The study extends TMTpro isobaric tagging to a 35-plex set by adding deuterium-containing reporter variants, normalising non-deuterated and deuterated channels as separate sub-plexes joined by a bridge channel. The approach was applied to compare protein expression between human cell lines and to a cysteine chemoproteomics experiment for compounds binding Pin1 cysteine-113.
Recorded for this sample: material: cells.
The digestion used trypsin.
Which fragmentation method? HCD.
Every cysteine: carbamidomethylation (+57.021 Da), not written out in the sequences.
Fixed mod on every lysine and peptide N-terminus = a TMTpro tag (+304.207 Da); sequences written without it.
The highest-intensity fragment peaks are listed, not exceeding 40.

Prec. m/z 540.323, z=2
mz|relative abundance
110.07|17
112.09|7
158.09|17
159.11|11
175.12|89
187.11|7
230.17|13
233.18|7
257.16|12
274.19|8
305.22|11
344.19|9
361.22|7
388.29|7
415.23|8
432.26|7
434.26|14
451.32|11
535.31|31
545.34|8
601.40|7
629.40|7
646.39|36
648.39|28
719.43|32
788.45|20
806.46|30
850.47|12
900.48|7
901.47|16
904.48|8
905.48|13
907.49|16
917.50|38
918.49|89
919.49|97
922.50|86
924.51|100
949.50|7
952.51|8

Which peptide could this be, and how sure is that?
- ETIASVR	confident

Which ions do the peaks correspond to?
ion	m/z
R-NH3 immonium	112.09
y1-NH3	158.09
y1	175.12
y2-NH3	257.16
y2	274.19
intact tag	305.22
y3-NH3	344.19
y3	361.22
y4-NH3	415.23
y4	432.26
b1	434.26
b2	535.31
y5	545.34
y6	646.39
b3	648.39
b4	719.43
b5-H2O	788.45
b5	806.46

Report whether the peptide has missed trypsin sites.
None.